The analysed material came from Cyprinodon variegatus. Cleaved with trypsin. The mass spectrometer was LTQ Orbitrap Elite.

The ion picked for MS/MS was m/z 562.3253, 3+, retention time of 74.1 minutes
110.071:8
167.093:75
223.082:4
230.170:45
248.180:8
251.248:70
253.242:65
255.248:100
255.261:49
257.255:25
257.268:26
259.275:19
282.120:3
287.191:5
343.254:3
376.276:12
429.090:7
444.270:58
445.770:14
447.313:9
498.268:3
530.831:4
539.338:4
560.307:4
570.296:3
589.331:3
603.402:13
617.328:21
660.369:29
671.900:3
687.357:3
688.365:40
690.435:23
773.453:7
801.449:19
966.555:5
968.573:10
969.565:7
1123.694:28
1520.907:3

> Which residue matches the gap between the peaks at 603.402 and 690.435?
Subtraction gives 87.033, which matches the residue mass of serine (S) (87.032).

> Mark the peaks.
376.28  y1 +K[TMT6plex]
447.31  y2 +A
603.40  y4 +GV
690.44  y5 +S
287.19  b1 +[TMT6plex]-G
560.31  b3 +LC[Carbamidomethyl]
617.33  b4 +G
688.37  b5 +A
801.45  b6 +I
498.27  b7^2 +H[Carbamidomethyl]
570.30  b9^2 +SG
589.33  a4
660.37  a5
773.45  a6
110.07  immonium H
230.17  intact tag

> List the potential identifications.
[TMT6plex]-GLC[Carbamidomethyl]GAIH[Carbamidomethyl]SGVAK[TMT6plex] - probable

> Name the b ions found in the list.
b1, b3, b4, b5, b6, b7 and b9.